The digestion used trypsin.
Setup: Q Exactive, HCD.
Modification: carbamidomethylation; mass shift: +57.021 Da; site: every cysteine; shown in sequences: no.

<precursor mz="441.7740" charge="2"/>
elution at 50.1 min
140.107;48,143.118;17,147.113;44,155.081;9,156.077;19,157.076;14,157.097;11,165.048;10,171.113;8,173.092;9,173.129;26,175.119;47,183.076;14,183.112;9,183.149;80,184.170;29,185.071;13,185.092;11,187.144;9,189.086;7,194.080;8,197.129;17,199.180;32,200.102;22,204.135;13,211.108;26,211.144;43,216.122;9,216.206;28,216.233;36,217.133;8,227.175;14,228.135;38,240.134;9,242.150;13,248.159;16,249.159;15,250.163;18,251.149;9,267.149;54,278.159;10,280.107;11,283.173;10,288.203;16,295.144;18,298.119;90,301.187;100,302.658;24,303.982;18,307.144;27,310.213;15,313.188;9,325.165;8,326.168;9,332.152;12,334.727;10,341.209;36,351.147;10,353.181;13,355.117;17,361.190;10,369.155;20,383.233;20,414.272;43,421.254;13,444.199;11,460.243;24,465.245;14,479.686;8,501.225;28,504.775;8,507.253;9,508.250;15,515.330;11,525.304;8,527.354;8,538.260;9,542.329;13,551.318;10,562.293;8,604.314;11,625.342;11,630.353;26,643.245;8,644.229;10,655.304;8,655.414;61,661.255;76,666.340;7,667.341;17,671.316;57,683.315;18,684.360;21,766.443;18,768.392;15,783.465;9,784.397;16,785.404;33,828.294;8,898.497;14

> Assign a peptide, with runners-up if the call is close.
  VQLQLPGK [99%]

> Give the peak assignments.
- 147.113: y1+
- 204.135: y2+
- 301.187: y3+
- 414.272: y4+
- 542.329: y5+
- 655.414: y6+
- 783.465: y7+
- 228.135: b2+
- 525.304: y5-NH3+
- 766.443: y7-NH3+
- 211.108: b2-NH3+

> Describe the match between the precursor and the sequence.
From the calculated m/z, 441.7740, an error of 0.0 ppm follows.